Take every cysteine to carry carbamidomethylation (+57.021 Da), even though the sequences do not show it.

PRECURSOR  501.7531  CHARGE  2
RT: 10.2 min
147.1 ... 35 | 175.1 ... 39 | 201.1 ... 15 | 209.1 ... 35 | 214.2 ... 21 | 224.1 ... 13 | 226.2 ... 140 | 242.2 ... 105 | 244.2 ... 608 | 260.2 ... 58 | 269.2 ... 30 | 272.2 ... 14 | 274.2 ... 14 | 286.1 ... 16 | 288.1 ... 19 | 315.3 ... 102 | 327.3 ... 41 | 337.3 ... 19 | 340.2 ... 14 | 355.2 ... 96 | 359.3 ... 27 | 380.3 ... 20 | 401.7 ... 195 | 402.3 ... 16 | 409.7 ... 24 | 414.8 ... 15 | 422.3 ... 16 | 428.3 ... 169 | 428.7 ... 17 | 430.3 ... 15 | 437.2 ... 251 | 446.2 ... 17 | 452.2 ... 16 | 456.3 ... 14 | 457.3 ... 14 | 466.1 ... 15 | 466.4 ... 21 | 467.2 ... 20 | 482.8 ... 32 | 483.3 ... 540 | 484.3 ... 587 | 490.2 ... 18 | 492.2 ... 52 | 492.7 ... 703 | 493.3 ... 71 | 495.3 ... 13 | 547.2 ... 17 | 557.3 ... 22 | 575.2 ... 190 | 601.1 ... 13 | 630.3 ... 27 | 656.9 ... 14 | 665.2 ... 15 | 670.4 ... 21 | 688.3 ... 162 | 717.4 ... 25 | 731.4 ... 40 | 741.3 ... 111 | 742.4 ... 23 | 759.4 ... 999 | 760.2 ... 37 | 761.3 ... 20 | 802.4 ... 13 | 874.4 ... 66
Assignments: 147.1 [y1], 244.2 [y2], 315.3 [y3], 428.3 [y4], 557.3 [y5], 717.4 [y6], 359.3 [y6(2+)], 437.2 [y7(2+)], 575.2 [b4], 688.3 [b5], 759.4 [b6], 226.2 [y2-H2O], 269.2 [b2-NH3], 670.4 [b5-H2O], 741.3 [b6-H2O], 731.4 [a6], 492.7 [precursor-H2O(2+)], 760.2 [b6 isotope]
Interpretation: ERCEIAPK, confident, 99%
Chemical formula: C41H71N13O14S
Monoisotopic mass: 1001.4964 Da
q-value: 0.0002
Protein: fructose-bisphosphatase (SBP, A3QSR9)
Observed mass: 1001.492 Da
Residues the ladder does not order: none

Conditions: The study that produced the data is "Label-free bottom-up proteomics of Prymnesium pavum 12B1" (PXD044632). The origin of the sample is Prymnesium parvum. The protease used was trypsin. Setup: Orbitrap Fusion, CID. Fragment masses are of low resolution, good to about 0.5 m/z.